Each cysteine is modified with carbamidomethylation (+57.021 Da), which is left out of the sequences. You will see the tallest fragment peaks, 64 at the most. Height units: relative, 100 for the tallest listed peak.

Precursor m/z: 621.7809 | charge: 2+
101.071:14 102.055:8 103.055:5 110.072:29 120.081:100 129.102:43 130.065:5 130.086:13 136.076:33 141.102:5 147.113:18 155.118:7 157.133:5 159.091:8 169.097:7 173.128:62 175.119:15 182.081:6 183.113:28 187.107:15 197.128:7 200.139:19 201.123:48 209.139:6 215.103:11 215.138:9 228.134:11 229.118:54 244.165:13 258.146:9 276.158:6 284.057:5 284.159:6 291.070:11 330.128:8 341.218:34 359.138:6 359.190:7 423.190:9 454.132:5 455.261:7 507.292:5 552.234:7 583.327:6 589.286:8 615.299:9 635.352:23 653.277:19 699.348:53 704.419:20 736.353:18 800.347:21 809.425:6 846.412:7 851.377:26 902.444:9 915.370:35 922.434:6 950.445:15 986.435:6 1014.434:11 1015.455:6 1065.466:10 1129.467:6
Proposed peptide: LDVDFTEM[Oxidation]EK (confidence 0.99)
Calculated mass: 1241.5486 Da
Error: -1.1 ppm
Bonds covered: 9 of 9
Taxon: Danio rerio
Stretches of unproven order: none
Matched peaks: 102.06 imm(E) | 120.08 imm(F) | 129.10 y1-H2O | 130.09 y1-NH3 | 147.11 y1 | 201.12 a2 | 229.12 b2 | 258.15 y2-H2O | 276.16 y2 | 330.13 internal-DVD | 359.19 y3-CH4SO | 423.19 y3 | 552.23 y4 | 589.29 y5-CH4SO | 653.28 y5 | 736.35 y6-CH4SO | 800.35 y6 | 851.38 y7-CH4SO | 915.37 y7 | 950.45 y8-CH4SO | 1014.43 y8 | 1065.47 y9-CH4SO | 1129.47 y9

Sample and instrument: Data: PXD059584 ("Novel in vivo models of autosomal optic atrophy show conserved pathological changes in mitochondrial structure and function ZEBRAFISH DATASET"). Species: Danio rerio. Experimental condition: material: larval heads. Digestion enzyme: trypsin. Data were collected on Q Exactive. Fragments with a clear isotope pattern were recalculated as singly charged ions.